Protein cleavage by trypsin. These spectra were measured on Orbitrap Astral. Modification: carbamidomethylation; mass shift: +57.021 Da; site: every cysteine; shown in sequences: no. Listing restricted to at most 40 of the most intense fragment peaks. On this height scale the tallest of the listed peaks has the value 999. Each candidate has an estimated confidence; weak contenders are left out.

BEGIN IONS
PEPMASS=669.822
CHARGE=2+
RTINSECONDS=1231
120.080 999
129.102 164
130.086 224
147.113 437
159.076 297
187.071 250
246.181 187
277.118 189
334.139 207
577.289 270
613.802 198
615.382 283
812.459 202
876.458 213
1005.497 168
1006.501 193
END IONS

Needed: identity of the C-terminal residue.
Lysine (K).

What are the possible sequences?
DAFENM[Oxidation]GAQLVK
Estimated probability: 99%
Other candidates: n/a

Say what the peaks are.
immonium F (120.08) | y1-18 (129.10) | y1-17 (130.09) | y1 (147.11) | a2 (159.08) | b2 (187.07) | y2 (246.18) | internal FE (277.12) | b3 (334.14) | y6 (615.38) | y8-64 (812.46) | y8 (876.46) | y9 (1005.50) | y9+i (1006.50)

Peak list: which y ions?
y1, y2, y6, y8 and y9.

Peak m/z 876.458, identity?
m/z 876.458: y8, the last 8 residues (NMGAQLVK), charge 1+.

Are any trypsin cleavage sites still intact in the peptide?
No missed sites.

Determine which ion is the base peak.
The peak at m/z 120.080 comes from immonium F, that is, the immonium ion of phenylalanine.